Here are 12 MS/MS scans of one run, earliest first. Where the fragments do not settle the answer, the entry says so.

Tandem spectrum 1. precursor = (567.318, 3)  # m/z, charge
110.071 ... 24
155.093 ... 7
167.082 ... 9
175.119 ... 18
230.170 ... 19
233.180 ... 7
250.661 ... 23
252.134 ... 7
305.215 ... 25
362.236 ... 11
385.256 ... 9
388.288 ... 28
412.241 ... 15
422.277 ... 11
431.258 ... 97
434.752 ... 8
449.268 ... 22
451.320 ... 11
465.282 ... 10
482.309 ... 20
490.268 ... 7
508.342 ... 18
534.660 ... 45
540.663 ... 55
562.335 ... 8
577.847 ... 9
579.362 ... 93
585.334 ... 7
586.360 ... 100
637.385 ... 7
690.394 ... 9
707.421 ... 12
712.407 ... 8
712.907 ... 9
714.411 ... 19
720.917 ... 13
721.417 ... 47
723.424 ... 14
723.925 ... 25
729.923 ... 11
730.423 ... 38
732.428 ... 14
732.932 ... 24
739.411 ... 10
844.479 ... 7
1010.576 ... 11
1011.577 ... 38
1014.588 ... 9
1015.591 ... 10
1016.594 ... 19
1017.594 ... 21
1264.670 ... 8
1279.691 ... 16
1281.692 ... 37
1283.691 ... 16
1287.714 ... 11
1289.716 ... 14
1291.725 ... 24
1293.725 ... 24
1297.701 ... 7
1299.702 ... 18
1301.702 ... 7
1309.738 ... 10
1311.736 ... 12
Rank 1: [TMTpro]-GS[Phospho]PPLRAEGK[TMTpro]
Confidence in the match: 99%
Runners-up: none in contention
Chemical formula: C59[13C]14H125N16[15N]4O23P
Monoisotopic mass: 1698.9315 Da
Explained intensity: 25%
Explained peaks:
| m/z | ion |
|---|---|
| 305.215 | cleaved tag |
| 362.236 | b1 |
| 431.258 | b2-H3PO4 |
| 451.320 | y1 |
| 508.342 | y2 |
| 534.660 | p-H3PO4 3+ |
| 577.847 | y8-NH3 2+ |
| 586.360 | y8 2+ |
| 637.385 | y3 |

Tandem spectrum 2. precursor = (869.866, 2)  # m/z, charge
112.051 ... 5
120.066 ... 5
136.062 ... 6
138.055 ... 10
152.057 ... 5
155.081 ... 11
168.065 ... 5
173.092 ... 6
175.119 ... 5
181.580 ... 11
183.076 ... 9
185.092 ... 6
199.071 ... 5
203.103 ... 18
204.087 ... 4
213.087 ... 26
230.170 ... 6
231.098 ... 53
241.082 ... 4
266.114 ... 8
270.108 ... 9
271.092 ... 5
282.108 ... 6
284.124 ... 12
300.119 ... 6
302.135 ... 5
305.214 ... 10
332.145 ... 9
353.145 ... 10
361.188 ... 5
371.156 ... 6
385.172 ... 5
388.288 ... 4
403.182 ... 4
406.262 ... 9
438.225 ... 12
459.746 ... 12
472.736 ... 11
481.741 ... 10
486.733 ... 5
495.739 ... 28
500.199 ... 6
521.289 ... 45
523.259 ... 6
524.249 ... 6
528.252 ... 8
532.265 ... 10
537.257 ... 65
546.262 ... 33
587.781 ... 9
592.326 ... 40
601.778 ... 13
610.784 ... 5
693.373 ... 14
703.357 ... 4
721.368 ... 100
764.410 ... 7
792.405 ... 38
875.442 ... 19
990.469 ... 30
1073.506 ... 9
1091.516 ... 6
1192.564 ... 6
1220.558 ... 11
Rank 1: [TMTpro]-TDAEAT[Phospho]DTEATET
Confidence in the match: 99%
Runners-up: none in contention
Chemical formula: C60[13C]7H109N14[15N]2O35P
Monoisotopic mass: 1737.7154 Da
Explained intensity: 50%
Explained peaks:
| m/z | ion |
|---|---|
| 120.066 | y1 |
| 155.081 | internal AT-H2O |
| 173.092 | internal AT |
| 231.098 | y2-H2O |
| 284.124 | internal TEA-H2O |
| 302.135 | internal TEA |
| 305.214 | cleaved tag |
| 332.145 | y3-H2O |
| 403.182 | y4-H2O |
| 406.262 | b1 |
| 521.289 | b2 |
| 592.326 | b3 |
| 693.373 | a4 |
| 703.357 | b4-H2O |
| 721.368 | b4 |
| 764.410 | a5 |
| 792.405 | b5 |
| 875.442 | b6-H3PO4 |
| 990.469 | b7-H3PO4 |
| 1091.516 | b8-H3PO4 |
| 1220.558 | b9-H3PO4 |

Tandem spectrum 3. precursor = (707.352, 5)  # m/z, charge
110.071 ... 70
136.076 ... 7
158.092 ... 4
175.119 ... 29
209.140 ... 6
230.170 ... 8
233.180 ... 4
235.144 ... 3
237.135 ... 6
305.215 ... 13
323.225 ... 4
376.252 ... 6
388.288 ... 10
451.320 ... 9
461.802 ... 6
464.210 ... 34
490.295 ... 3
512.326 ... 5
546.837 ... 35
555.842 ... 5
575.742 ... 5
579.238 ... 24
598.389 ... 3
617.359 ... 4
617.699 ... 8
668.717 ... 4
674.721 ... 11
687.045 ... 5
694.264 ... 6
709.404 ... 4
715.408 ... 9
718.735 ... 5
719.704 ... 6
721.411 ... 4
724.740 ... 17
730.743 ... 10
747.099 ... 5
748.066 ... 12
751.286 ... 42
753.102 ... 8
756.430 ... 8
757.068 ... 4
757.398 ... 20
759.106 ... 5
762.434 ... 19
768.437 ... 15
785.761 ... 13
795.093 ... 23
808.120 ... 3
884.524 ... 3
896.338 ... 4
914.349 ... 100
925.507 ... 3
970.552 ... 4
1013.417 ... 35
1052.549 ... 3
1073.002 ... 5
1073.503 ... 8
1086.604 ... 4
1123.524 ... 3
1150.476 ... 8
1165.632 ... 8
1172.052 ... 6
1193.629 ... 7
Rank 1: [TMTpro]-ANK[TMTpro]TS[Phospho]PTSGEGARPGGIIHVYGDDSSDR
Confidence in the match: 95%
Runners-up: none in contention
Chemical formula: C133[13C]14H237N40[15N]4O54P
Monoisotopic mass: 3531.7240 Da
Explained intensity: 68%
Explained peaks:
| m/z | ion |
|---|---|
| 110.071 | imm H |
| 136.076 | imm Y |
| 158.092 | y1-NH3 |
| 175.119 | y1 |
| 209.140 | internal HV-CO |
| 237.135 | internal HV |
| 305.215 | cleaved tag |
| 376.252 | b1 |
| 461.802 | b3 2+ |
| 464.210 | y4 |
| 490.295 | b2 |
| 512.326 | b4 2+ |
| 546.837 | b5-H3PO4 2+ |
| 575.742 | y10 2+ |
| 579.238 | y5 |
| 694.264 | y6 |
| 719.704 | b16 3+ |
| 751.286 | y7 |
| 757.398 | b17 3+ |
| 795.093 | b18 3+ |
| 896.338 | y8-H2O |
| 914.349 | y8 |
| 1013.417 | y9 |
| 1073.002 | y21 2+ |
| 1073.503 | y21 2+ isotope |
| 1086.604 | b17-H3PO4 2+ |
| 1123.524 | y22 2+ |
| 1150.476 | y10 |
| 1172.052 | y23 2+ |

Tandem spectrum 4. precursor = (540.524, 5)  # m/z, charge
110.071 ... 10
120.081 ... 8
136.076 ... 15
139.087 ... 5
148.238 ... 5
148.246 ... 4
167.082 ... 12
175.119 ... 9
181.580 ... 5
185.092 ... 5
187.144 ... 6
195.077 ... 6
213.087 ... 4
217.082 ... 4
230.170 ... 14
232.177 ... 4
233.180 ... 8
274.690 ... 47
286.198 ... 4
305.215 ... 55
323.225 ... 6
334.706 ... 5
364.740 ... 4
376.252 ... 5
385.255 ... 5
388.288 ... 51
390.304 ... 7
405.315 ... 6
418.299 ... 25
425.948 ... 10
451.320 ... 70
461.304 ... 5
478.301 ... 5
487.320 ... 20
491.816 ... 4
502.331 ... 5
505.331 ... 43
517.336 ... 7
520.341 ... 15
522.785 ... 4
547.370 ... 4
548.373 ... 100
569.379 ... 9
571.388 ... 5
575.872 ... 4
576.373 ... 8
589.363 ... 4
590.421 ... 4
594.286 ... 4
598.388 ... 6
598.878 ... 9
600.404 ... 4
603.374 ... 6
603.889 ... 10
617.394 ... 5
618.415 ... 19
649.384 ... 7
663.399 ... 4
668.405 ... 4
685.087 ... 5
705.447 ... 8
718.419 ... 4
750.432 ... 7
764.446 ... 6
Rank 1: [TMTpro]-ISLSK[TMTpro]S[Phospho]PTK[TMTpro]TDPK[TMTpro]
Confidence in the match: 95%
Runners-up: none in contention
Chemical formula: C93[13C]28H209N20[15N]8O36P
Monoisotopic mass: 2697.5824 Da
Explained intensity: 63%
Explained peaks:
| m/z | ion |
|---|---|
| 185.092 | internal DP-CO |
| 213.087 | internal DP |
| 217.082 | internal TD |
| 274.690 | y2 2+ |
| 305.215 | cleaved tag |
| 390.304 | a1 |
| 418.299 | b1 |
| 451.320 | y1 |
| 487.320 | b2-H2O |
| 502.331 | internal SK[TMTpro]-H2O |
| 505.331 | b2 |
| 520.341 | internal SK[TMTpro] |
| 548.373 | y2 |
| 569.379 | b5 2+ |
| 590.421 | a3 |
| 598.878 | y5 2+ |
| 600.404 | b3-H2O |
| 603.889 | b6-H3PO4 2+ |
| 618.415 | b3 |
| 649.384 | internal K[TMTpro]TD |
| 663.399 | y3 |
| 705.447 | b4 |
| 750.432 | internal TK[TMTpro]TD |
| 764.446 | y4 |

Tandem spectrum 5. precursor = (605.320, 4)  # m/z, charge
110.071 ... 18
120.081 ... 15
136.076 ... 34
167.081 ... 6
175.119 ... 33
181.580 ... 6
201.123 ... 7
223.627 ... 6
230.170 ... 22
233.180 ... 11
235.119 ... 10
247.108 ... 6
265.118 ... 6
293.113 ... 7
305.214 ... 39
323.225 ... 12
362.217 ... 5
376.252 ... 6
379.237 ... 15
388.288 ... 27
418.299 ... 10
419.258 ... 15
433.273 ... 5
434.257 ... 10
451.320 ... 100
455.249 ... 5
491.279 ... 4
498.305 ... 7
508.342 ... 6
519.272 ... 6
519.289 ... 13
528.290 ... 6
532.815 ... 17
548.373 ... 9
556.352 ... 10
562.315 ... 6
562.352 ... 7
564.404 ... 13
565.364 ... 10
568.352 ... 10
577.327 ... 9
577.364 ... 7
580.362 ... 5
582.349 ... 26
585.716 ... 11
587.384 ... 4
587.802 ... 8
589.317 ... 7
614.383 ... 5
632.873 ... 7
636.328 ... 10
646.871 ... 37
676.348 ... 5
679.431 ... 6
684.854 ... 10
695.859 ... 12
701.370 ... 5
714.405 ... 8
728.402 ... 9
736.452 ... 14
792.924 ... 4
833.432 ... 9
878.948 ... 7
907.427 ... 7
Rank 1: [TMTpro]-EEK[TMTpro]S[Phospho]VEYEGDLK[TMTpro]
Confidence in the match: 99%
Runners-up: none in contention
Chemical formula: C85[13C]21H172N17[15N]6O37P
Monoisotopic mass: 2417.2549 Da
Explained intensity: 42%
Explained peaks:
| m/z | ion |
|---|---|
| 136.076 | imm Y |
| 305.214 | cleaved tag |
| 434.257 | b1 |
| 451.320 | y1 |
| 498.305 | b3 2+ |
| 532.815 | b4-H3PO4 2+ |
| 564.404 | y2 |
| 582.349 | b5-H3PO4 2+ |
| 646.871 | b6-H3PO4 2+ |
| 679.431 | y3 |
| 695.859 | b6 2+ |
| 728.402 | b7-H3PO4 2+ |
| 736.452 | y4 |
| 792.924 | b8-H3PO4 2+ |
| 878.948 | b10-H3PO4 2+ |

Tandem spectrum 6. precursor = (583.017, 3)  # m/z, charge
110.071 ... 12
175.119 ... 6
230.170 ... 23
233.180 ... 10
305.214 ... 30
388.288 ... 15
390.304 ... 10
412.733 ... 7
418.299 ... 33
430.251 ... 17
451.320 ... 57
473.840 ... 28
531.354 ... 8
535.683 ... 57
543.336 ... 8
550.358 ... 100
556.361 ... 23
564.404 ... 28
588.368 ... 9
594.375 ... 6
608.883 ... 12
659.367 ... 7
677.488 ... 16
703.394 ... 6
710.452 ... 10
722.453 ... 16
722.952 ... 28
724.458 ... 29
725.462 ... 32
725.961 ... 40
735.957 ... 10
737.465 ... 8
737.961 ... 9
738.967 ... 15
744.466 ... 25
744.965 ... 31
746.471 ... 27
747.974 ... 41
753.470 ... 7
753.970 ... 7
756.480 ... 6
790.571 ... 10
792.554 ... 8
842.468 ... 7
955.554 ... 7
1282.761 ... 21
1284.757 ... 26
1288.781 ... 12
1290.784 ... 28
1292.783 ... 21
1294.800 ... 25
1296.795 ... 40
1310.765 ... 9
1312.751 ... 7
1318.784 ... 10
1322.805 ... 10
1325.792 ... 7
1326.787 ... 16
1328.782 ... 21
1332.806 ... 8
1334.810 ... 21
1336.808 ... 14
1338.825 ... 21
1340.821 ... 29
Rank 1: [TMTpro]-ITS[Phospho]DRLLIK[TMTpro]
Confidence in the match: 70%
Runners-up: [TMTpro]-IT[Phospho]SDRLLIK[TMTpro] (30%)
Explained peaks for the first candidate:
| m/z | ion |
|---|---|
| 305.214 | cleaved tag |
| 390.304 | a1 |
| 418.299 | b1 |
| 430.251 | b5-H3PO4 2+ |
| 451.320 | y1 |
| 473.840 | y5 2+ |
| 531.354 | y6 2+ |
| 543.336 | b7-H3PO4 2+ |
| 550.358 | p-H3PO4 3+ |
| 564.404 | y2 |
| 588.368 | b3-H3PO4 |
| 677.488 | y3 |
| 703.394 | b4-H3PO4 |
| 790.571 | y4 |

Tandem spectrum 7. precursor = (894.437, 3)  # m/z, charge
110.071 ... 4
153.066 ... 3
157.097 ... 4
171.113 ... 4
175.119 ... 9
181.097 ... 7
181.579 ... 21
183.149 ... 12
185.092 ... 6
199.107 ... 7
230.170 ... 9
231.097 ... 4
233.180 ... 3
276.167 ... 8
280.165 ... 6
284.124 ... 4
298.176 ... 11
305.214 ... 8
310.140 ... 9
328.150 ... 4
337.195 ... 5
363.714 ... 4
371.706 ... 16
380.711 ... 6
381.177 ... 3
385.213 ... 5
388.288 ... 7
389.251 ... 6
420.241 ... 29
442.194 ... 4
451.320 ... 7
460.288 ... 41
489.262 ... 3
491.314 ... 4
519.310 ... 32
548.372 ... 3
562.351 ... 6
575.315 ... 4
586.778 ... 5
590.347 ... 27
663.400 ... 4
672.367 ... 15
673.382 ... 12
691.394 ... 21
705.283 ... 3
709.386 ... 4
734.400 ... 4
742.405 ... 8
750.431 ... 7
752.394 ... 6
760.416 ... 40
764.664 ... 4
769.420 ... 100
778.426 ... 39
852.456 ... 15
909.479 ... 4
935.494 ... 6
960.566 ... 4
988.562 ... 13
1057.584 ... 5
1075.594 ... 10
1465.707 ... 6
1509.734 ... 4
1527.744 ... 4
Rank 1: [TMTpro]-DVATSPISPTENNTT[Phospho]PPDALTR
Confidence in the match: 95%
Runners-up: none in contention
Chemical formula: C104[13C]7H183N28[15N]2O44P
Monoisotopic mass: 2680.2918 Da
Explained intensity: 78%
Explained peaks:
| m/z | ion |
|---|---|
| 157.097 | internal SP-CO |
| 171.113 | internal VA |
| 175.119 | y1 |
| 181.097 | internal PT-H2O |
| 185.092 | internal SP |
| 199.107 | internal PT |
| 231.097 | internal TE |
| 276.167 | y2 |
| 280.165 | internal SPI-H2O |
| 284.124 | internal PDA |
| 298.176 | internal SPI |
| 305.214 | cleaved tag |
| 310.140 | internal PPD |
| 328.150 | internal PTE |
| 381.177 | internal PPDA |
| 385.213 | y7 2+ |
| 389.251 | y3 |
| 420.241 | b1 |
| 442.194 | internal PTEN |
| 460.288 | y4 |
| 491.314 | a2 |
| 519.310 | b2 |
| 562.351 | a3 |
| 575.315 | y5 |
| 590.347 | b3 |
| 663.400 | a4 |
| 672.367 | y6 |
| 673.382 | b4-H2O |
| 691.394 | b4 |
| 750.431 | a5 |
| 752.394 | y7-NH3 |
| 760.416 | b5-H2O |
| 769.420 | y7 |
| 778.426 | b5 |
| 852.456 | y8-H3PO4 |
| 960.566 | a7 |
| 988.562 | b7 |
| 1057.584 | b8-H2O |
| 1075.594 | b8 |

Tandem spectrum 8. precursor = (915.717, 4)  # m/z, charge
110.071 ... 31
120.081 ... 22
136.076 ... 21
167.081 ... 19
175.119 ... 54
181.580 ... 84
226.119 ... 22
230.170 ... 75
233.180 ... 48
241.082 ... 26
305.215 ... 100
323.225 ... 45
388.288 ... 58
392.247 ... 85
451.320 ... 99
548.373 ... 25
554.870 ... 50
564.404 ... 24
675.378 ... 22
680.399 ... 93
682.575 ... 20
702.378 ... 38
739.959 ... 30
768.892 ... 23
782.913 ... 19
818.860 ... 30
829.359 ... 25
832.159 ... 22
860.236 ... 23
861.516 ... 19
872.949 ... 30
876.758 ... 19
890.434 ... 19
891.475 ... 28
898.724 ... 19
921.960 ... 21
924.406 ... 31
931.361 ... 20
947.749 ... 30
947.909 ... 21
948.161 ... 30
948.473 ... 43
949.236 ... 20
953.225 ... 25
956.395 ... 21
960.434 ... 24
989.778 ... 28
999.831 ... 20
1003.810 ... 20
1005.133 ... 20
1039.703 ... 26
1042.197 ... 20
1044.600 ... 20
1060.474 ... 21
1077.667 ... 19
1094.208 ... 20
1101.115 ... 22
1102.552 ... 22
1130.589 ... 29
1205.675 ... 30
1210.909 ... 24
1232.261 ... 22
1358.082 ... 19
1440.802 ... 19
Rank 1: [TMTpro]-SPWASDFK[TMTpro]DFQESS[Phospho]PQK[TMTpro]GLEVER
Confidence in the match: 65%
Runners-up: [TMTpro]-SPWASDFK[TMTpro]DFQES[Phospho]SPQK[TMTpro]GLEVER (20%)
Explained peaks for the first candidate:
| m/z | ion |
|---|---|
| 120.081 | imm F |
| 175.119 | y1 |
| 305.215 | cleaved tag |
| 392.247 | b1 |
| 675.378 | b3 |
| 680.399 | y9 2+ |
| 702.378 | y6 |
| 948.473 | b6 |

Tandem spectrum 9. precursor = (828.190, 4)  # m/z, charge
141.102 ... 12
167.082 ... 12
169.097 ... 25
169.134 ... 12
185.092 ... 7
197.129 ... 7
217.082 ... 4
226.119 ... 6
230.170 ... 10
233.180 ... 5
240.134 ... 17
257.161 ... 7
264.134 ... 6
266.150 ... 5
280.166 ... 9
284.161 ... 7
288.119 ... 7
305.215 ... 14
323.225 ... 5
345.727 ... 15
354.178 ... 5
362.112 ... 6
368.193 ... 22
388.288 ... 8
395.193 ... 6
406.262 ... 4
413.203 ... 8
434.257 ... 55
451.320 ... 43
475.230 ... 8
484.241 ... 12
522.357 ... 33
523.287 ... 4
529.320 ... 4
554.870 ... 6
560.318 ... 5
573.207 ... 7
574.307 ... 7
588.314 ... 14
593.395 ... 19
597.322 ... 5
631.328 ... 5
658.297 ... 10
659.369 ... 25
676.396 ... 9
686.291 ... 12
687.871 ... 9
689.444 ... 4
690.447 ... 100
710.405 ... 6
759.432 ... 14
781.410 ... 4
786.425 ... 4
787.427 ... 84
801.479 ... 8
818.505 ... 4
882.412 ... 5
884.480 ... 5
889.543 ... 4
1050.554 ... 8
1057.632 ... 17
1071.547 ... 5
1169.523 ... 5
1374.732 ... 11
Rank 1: [TMTpro]-EPQQPPS[Phospho]PGGLPVSEAPSLPAAQPAAK[TMTpro]
Confidence in the match: 99%
Runners-up: none in contention
Chemical formula: C132[13C]14H236N33[15N]4O47P
Monoisotopic mass: 3308.7303 Da
Explained intensity: 78%
Explained peaks:
| m/z | ion |
|---|---|
| 141.102 | internal AP-CO |
| 167.082 | internal PS-H2O |
| 169.097 | internal AP |
| 169.134 | internal PV-CO |
| 185.092 | internal PS |
| 197.129 | internal PV |
| 217.082 | internal SE |
| 226.119 | internal PQ |
| 240.134 | internal PAA |
| 266.150 | internal PVS-H2O |
| 284.161 | internal PVS |
| 288.119 | internal SEA |
| 305.215 | cleaved tag |
| 345.727 | y4 2+ |
| 354.178 | internal PQQ |
| 362.112 | internal PPS[Phospho] |
| 368.193 | internal PAAQ |
| 406.262 | a1 |
| 413.203 | internal PVSE |
| 434.257 | b1 |
| 451.320 | y1 |
| 484.241 | internal PVSEA |
| 522.357 | y2 |
| 529.320 | y8 2+ |
| 573.207 | internal PPS[Phospho]PGG |
| 593.395 | y3 |
| 659.369 | b3 |
| 690.447 | y4 |
| 759.432 | a4 |
| 787.427 | b4 |
| 801.479 | y5-NH3 |
| 818.505 | y5 |
| 884.480 | b5 |
| 889.543 | y6 |
| 1050.554 | b7-H3PO4 |
| 1057.632 | y8 |
| 1374.732 | b11-H3PO4 |

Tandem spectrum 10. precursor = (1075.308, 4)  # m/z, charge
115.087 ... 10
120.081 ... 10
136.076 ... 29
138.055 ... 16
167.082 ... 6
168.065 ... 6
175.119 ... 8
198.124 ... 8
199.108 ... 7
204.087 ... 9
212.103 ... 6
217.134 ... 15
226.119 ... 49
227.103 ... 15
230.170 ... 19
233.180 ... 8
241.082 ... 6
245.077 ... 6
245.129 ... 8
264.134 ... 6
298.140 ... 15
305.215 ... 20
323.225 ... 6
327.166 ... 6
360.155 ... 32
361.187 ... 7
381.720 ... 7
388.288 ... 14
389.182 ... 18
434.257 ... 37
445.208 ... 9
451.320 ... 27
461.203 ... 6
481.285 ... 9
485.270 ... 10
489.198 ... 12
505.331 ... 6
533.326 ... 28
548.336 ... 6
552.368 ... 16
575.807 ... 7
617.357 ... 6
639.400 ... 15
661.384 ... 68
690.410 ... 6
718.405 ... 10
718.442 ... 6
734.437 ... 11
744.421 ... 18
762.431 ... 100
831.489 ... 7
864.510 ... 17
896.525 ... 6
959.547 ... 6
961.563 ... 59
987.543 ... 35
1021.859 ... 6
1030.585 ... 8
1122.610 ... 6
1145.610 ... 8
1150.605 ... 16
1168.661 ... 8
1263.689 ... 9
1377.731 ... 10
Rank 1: [TMTpro]-EVQTPQYLNPFDEPEAFVTIK[TMTpro]DS[Phospho]PPQSTK[TMTpro]
Confidence in the match: 98%
Runners-up: none in contention
Chemical formula: C173[13C]21H301N38[15N]6O62P
Monoisotopic mass: 4297.2017 Da
Explained intensity: 80%
Explained peaks:
| m/z | ion |
|---|---|
| 120.081 | imm F |
| 136.076 | imm Y |
| 198.124 | internal PQ-CO |
| 199.108 | internal TP |
| 212.103 | internal NP |
| 217.134 | internal PF-CO |
| 226.119 | internal PQ |
| 227.103 | internal EP |
| 245.077 | internal DE |
| 245.129 | internal PF |
| 298.140 | internal PEA |
| 305.215 | cleaved tag |
| 327.166 | internal QTP |
| 360.155 | internal PFD |
| 389.182 | internal PQY |
| 434.257 | b1 |
| 445.208 | internal PEAF |
| 451.320 | y1 |
| 481.285 | y6 2+ |
| 489.198 | internal PFDE |
| 505.331 | a2 |
| 533.326 | b2 |
| 548.336 | internal K[TMTpro]D |
| 552.368 | y2 |
| 639.400 | y3 |
| 661.384 | b3 |
| 734.437 | a4 |
| 744.421 | b4-H2O |
| 762.431 | b4 |
| 864.510 | y5 |
| 896.525 | y11-H3PO4 2+ |
| 959.547 | a6 |
| 961.563 | y6 |
| 987.543 | b6 |
| 1030.585 | y7-H3PO4 |
| 1122.610 | a7 |
| 1145.610 | y8-H3PO4 |
| 1150.605 | b7 |
| 1263.689 | b8 |
| 1377.731 | b9 |

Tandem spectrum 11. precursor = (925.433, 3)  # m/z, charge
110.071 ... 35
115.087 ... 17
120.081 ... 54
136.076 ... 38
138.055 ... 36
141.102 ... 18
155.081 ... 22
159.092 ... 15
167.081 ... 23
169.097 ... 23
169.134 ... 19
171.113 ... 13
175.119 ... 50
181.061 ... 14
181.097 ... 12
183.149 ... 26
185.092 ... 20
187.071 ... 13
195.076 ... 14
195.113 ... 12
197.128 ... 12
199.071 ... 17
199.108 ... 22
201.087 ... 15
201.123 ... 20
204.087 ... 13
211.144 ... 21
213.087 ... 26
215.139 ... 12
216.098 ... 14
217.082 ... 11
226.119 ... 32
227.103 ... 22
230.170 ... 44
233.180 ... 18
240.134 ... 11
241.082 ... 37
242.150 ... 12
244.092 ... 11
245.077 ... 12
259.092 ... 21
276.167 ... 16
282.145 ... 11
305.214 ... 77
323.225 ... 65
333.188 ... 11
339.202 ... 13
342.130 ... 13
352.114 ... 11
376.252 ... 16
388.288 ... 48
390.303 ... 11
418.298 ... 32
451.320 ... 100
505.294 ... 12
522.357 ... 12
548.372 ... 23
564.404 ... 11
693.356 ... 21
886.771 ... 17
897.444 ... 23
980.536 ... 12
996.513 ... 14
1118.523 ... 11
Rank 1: [TMTpro]-LC[Carbamidomethyl]DFGVSGQLIDSM[Oxidation]ANS[Phospho]FVGTR
Confidence in the match: 35%
Runners-up: [TMTpro]-LC[Carbamidomethyl]DFGVS[Phospho]GQLIDSM[Oxidation]ANSFVGTR (25%); [TMTpro]-LC[Carbamidomethyl]DFGVSGQLIDS[Phospho]M[Oxidation]ANSFVGTR (25%)
Explained peaks for the first candidate:
| m/z | ion |
|---|---|
| 120.081 | imm F |
| 175.119 | y1 |
| 276.167 | y2 |
| 305.214 | cleaved tag |
| 333.188 | y3 |
| 390.303 | a1 |
| 418.298 | b1 |
| 693.356 | b3 |
| 897.444 | b5 |
| 996.513 | b6 |

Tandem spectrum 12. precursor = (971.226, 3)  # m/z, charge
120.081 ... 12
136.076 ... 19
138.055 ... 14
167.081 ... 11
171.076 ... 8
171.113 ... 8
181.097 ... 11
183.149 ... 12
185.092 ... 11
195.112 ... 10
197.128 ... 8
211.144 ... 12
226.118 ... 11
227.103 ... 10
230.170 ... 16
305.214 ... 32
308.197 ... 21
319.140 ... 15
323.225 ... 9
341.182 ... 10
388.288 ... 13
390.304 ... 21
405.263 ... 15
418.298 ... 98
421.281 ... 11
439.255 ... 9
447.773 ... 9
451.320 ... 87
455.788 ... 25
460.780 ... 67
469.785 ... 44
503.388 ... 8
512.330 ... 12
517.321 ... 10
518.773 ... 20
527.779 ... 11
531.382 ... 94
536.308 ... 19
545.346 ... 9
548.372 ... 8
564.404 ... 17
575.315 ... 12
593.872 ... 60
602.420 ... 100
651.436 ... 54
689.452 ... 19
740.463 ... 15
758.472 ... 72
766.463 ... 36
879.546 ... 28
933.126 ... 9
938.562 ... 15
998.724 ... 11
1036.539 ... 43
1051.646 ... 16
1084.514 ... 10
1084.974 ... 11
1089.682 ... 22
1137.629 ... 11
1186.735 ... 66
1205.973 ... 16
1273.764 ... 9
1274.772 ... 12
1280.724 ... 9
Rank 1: [TMTpro]-LIASS[Phospho]PTLISGITSPPLLDSIK[TMTpro]
Confidence in the match: 98%
Runners-up: none in contention
Chemical formula: C117[13C]14H226N25[15N]4O41P
Monoisotopic mass: 2910.6580 Da
Explained intensity: 68%
Explained peaks:
| m/z | ion |
|---|---|
| 167.081 | internal SP-H2O |
| 171.113 | internal GI |
| 183.149 | internal PL-CO |
| 185.092 | internal SP |
| 195.112 | internal PP |
| 211.144 | internal PL |
| 305.214 | cleaved tag |
| 308.197 | internal PPL |
| 390.304 | a1 |
| 418.298 | b1 |
| 421.281 | internal PPLL |
| 439.255 | internal PLLD |
| 451.320 | y1 |
| 503.388 | a2 |
| 531.382 | b2 |
| 536.308 | internal PPLLD |
| 545.346 | y7 2+ |
| 564.404 | y2 |
| 593.872 | y8 2+ |
| 602.420 | b3 |
| 651.436 | y3 |
| 689.452 | b4 |
| 758.472 | b5-H3PO4 |
| 766.463 | y4 |
| 879.546 | y5 |
| 938.562 | p-H3PO4 3+ |
| 1036.539 | b7-H2O |
| 1089.682 | y7 |
| 1186.735 | y8 |
| 1273.764 | y9 |
| 1274.772 | y9 isotope |
| 1280.724 | b9 |

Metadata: Species of origin: Homo sapiens. Conditions of this sample: material: cortical organoids. Digest: trypsin. Fragment spectra were generated by HCD and measured on Orbitrap Fusion Lumos.